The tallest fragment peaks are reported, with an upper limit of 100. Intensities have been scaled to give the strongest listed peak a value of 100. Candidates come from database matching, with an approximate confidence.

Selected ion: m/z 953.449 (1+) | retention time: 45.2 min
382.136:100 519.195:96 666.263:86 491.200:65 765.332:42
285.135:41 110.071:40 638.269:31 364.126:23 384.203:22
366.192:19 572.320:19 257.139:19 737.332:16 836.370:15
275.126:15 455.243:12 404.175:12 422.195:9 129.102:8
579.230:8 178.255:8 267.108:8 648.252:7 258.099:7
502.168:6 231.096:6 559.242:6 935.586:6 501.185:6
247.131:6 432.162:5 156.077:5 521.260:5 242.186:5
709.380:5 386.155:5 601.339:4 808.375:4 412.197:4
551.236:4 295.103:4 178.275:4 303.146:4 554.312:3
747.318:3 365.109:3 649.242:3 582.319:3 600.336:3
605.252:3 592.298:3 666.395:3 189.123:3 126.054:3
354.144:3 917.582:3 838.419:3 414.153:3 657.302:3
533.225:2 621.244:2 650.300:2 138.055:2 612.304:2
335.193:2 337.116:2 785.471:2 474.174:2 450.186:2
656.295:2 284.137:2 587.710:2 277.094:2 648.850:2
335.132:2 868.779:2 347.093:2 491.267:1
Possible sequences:
  DEHHFVAV | secure, 99%
Modified residues: none
Elemental formula: C43H60N12O13
Share of listed intensity explained: 75%
Species: Homo sapiens
Measured neutral mass: 952.442 Da
Residues the ladder does not order: none
Fragment matches:
b3	382.136
b4	519.195
b5	666.263
a4	491.200
b6	765.332
HF internal	285.135
imm H	110.071
a5	638.269
HFV internal	384.203
y5	572.320
HF-28 internal	257.139
a6	737.332
b7	836.370
HH internal	275.126
HFVA internal	455.243
HHF internal	422.195
EH internal	267.108
b5-18	648.252
b4-18	501.185
HH-28 internal	247.131
HHFV internal	521.260
y6	709.380
a7	808.375
EHHF internal	551.236
b6-18	747.318
y2	189.123
a3	354.144
y7	838.419

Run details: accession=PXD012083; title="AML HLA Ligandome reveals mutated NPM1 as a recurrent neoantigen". Organism: Homo sapiens. Sample details: clinical group: acute myeloid leukemia; extract: HLA-bound peptides (immunoprecipitation). Note that the peptides were measured with no protease digestion. Acquired with HCD fragmentation.